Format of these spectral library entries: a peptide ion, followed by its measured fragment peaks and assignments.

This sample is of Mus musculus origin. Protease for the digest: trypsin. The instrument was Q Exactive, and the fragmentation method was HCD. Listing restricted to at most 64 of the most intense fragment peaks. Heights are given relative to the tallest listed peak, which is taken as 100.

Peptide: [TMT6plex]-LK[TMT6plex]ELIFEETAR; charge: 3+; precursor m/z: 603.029
102.055 14 immonium E
110.072 12
112.087 8 immonium R-NH3
115.087 8
116.071 7
120.081 26 immonium F
136.076 10
156.123 4
158.093 19 y1-NH3
158.117 3
158.136 3
175.119 41 y1
176.160 3
186.154 3
188.128 7
188.160 8
230.170 100 tag ion
231.054 4
237.168 11
249.124 6
255.146 3
263.664 9
272.172 4
277.118 4
293.184 25
300.969 4
303.178 3
315.260 3 a1
343.254 9 b1
344.213 29
347.204 14 y3
350.760 8 b2++
366.882 8
376.276 39
401.284 10
415.281 46 b3++
443.282 11
457.826 10
471.823 36 b4++
473.328 32
476.246 14 y4
492.258 4
500.303 4
514.368 4
526.319 17
528.366 30 b5++
544.332 13
566.228 4
567.271 3
570.289 4
605.290 3 y5
643.398 13
666.420 11 b7++
666.921 15 b7++ isotope
730.942 9 b8++
732.920 9 y10++
752.356 9 y6
772.959 3 b9-NH3++
817.477 3
825.478 23
826.982 20
865.435 7 y7
1107.561 4 y9
1492.822 4
Est. probability: 99%